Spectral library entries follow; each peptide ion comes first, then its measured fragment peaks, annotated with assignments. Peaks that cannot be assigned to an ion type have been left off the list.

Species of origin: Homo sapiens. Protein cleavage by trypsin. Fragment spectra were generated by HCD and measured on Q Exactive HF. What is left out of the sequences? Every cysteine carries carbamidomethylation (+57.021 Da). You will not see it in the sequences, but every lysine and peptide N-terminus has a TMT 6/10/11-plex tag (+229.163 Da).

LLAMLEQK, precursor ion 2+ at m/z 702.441
• m/z=230.170 | RelativeIntensity=1000 | id=intact tag
• m/z=315.259 | RelativeIntensity=171 | id=a1
• m/z=343.254 | RelativeIntensity=298 | id=b1
• m/z=376.276 | RelativeIntensity=352 | id=y1
• m/z=428.343 | RelativeIntensity=30 | id=a2
• m/z=456.338 | RelativeIntensity=167 | id=b2
• m/z=487.307 | RelativeIntensity=27 | id=y2-NH3
• m/z=504.335 | RelativeIntensity=93 | id=y2
• m/z=527.376 | RelativeIntensity=233 | id=b3
• m/z=633.377 | RelativeIntensity=95 | id=y3
• m/z=658.417 | RelativeIntensity=131 | id=b4
• m/z=746.463 | RelativeIntensity=64 | id=y4
• m/z=771.501 | RelativeIntensity=78 | id=b5
• m/z=877.502 | RelativeIntensity=59 | id=y5
• m/z=900.543 | RelativeIntensity=78 | id=b6
• m/z=948.541 | RelativeIntensity=81 | id=y6
• m/z=1061.624 | RelativeIntensity=64 | id=y7
Confidence in the match: confident